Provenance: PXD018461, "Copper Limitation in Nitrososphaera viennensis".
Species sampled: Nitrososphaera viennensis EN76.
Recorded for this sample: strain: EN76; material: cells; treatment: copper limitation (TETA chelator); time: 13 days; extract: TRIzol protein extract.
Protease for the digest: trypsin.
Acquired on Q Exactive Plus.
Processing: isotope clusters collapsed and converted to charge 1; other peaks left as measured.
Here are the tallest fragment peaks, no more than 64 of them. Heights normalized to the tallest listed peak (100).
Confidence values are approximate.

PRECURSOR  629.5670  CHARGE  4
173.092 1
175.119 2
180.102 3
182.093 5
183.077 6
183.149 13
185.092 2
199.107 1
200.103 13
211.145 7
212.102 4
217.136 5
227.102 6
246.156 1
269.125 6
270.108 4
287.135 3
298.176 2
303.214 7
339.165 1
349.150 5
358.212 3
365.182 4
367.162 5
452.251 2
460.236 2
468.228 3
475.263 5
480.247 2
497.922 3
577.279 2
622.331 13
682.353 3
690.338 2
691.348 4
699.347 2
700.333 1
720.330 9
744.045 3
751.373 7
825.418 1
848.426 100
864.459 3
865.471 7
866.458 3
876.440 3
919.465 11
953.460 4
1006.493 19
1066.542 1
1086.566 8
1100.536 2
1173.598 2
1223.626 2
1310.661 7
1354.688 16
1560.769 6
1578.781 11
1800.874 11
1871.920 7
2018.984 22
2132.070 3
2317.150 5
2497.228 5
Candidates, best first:
- QASPLFAPFRDAAHSAPEFGDRK [0.99]
Modifications: none
Matched intensity: 73%
Cleavages seen: 13 of 22
Protein's organism: Nitrososphaera viennensis
Precursor neutral mass: 2514.239 Da
Residues whose order the peaks leave open: Q1-A2, P8-H14, G20-D21, R22-K23
Explained peaks:
303.21: y(2)+
475.26: y(4)+
622.33: y(5)+
751.37: y(6)+
848.43: y(7)+
919.47: y(8)+
460.24: y(8)++
1006.49: y(9)+
1800.87: y(16)+
1871.92: y(17)+
2018.98: y(18)+
2132.07: y(19)+
1066.54: y(19)++
200.10: b(2)+
287.14: b(3)+
182.09: b(2)-H2O+
183.08: b(2)-NH3+
269.13: b(3)-H2O+
270.11: b(3)-NH3+
367.16: b(4)-NH3+
480.25: b(5)-NH3+
1354.69: b(13)-H2O+
1578.78: b(15)-H2O+
825.42: b(16)-H2O++
183.15: internal-PL-CO
185.09: internal-SP
199.11: internal-PE-CO
211.15: internal-PL
227.10: internal-PE
298.18: internal-SPL
358.21: internal-PLF